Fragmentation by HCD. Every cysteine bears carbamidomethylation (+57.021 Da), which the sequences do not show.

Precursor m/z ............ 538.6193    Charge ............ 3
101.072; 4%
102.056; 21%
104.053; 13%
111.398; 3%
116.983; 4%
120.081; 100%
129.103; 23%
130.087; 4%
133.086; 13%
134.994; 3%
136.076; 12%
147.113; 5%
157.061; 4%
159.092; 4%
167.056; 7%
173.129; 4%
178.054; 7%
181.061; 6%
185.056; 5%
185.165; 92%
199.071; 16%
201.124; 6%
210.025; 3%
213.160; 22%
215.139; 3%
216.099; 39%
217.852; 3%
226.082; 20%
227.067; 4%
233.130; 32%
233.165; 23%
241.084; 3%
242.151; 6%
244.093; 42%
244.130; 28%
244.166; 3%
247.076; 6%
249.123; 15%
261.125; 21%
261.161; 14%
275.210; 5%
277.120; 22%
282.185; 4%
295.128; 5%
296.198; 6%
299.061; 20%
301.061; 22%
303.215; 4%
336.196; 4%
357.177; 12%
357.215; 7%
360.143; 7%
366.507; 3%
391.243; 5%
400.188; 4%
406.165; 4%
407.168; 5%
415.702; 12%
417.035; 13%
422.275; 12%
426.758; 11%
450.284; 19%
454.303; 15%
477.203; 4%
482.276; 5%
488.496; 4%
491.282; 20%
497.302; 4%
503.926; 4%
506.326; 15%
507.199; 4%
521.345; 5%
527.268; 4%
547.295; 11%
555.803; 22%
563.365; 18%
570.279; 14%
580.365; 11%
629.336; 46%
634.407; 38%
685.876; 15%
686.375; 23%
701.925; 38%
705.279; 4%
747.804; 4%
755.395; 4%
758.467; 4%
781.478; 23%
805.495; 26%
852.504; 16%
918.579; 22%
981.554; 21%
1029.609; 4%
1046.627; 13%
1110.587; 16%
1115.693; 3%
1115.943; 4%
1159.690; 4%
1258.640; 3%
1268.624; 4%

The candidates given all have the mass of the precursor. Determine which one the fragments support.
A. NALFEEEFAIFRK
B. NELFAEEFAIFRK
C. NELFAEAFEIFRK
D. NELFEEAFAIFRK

Answer: D
b and y ion matches: 8 for A, 14 for B, 11 for C and 18 for D.

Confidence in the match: 99%
Assigned peaks:
  102.056 imm. E
  120.081 imm. F
  129.103 y1-H2O+
  130.087 y1-NH3+
  147.113 y1+
  216.099 a2+
  226.082 b2-H2O+
  227.067 b2-NH3+
  244.093 b2+
  282.185 y4++
  303.215 y2+
  357.177 b3+
  391.243 y6++
  406.165 internal FEE
  426.758 y7++
  450.284 y3+
  482.276 y8-H2O++
  491.282 y8++
  547.295 y9-NH3++
  555.803 y9++
  563.365 y4+
  629.336 y10++
  634.407 y5+
  685.876 y11++
  686.375 y11++ M+1
  781.478 y6+
  852.504 y7+
  981.554 y8+
  1110.587 y9+